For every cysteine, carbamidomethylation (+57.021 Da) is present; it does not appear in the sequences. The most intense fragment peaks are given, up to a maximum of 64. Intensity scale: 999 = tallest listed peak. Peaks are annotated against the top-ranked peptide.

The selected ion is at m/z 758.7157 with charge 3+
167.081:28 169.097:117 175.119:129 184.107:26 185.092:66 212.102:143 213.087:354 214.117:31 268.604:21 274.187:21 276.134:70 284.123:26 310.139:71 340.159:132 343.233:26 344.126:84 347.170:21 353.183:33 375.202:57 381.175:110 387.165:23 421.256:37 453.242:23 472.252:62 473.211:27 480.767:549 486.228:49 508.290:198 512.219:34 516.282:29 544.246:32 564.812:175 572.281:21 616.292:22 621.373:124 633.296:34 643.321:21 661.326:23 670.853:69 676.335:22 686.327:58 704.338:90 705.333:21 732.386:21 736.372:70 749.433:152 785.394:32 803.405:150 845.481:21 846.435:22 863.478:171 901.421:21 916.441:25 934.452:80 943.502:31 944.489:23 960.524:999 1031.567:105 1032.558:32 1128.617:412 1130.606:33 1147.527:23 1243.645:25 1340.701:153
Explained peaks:
y1 +R 175.119
y2 +V 274.187
y3 +F 421.256
y4 +S 508.290
y5 +L 621.373
y6 +Q 749.433
y7 +N 863.478
y8 +P 960.524
y8++ 480.767
y9 +A 1031.567
y9++ 516.282
y10 +P 1128.617
y10++ 564.812
y11 +D 1243.645
y12 +P 1340.701
y12++ 670.853
y13++ +M 736.372
b3 +AAA 214.117
b6 +SQG 486.228
b7 +F 633.296
b8 +A 704.338
b9 +V 803.405
b10 +M 934.452
y7-NH3 846.435
y8-NH3 943.502
y8-NH3++ 472.252
b8-H2O 686.327
b9-H2O 785.394
b10-H2O 916.441
internal-PA 169.097
internal-PN-CO 184.107
internal-PD-CO 185.092
internal-PN 212.102
internal-PD 213.087
internal-GFA 276.134
internal-DPA 284.123
internal-PDP 310.139
internal-PNQ 340.159
internal-MPD 344.126
internal-GFAV 375.202
internal-PDPA 381.175
Peptide: AAASQGFAVMPDPAPNQLSFVR, probability 99%
Chemical formula: C101H156N28O30S; Share of listed intensity explained: 90%; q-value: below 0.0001; Protein: M28-family zinc peptidase (CCNA_02662, A0A0H3CB63); Location: 423-444; Species: Caulobacter vibrioides; Stretches of unproven order: S4-G6

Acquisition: Biological source: Caulobacter vibrioides. Experimental condition: strain: NA1000 derivative; material: cells; extract: anti-FLAG co-immunoprecipitation after formaldehyde crosslinking. Digestion was done with trypsin. Instrument and fragmentation method: Q Exactive Plus, HCD.